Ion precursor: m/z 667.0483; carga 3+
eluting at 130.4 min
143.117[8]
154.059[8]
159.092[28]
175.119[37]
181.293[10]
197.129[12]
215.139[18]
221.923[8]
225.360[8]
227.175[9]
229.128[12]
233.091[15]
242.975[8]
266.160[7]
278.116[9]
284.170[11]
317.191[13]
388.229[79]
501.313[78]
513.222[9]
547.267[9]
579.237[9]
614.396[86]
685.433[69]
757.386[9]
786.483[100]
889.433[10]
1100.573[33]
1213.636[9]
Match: KVSLLGWSDGGITALIAAAR (confidence 90%)
Molecular formula: C90H151N25O26
Theoretical neutral mass: 1998.1262 Da
Mass error: -1.6 ppm
From protein: AB hydrolase-1 domain-containing protein (BPHL, A0ABI7ZMW6)
Organism: Felis catus
Peak labels: 175.12 y_1, 317.19 y_3, 388.23 y_4, 501.31 y_5, 614.40 y_6, 685.43 y_7, 786.48 y_8, 1100.57 b_11, 1213.64 b_12, 229.13 y_2-NH3, 197.13 internal IT-H2O, 215.14 internal IT, 227.18 internal LL, 159.09 imm W

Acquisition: The sample was prepared from Felis catus. The sample: material: brain tissue; health: healthy. Protease: trypsin. The mass spectrometer used was Q Exactive HF, with HCD as the fragmentation method.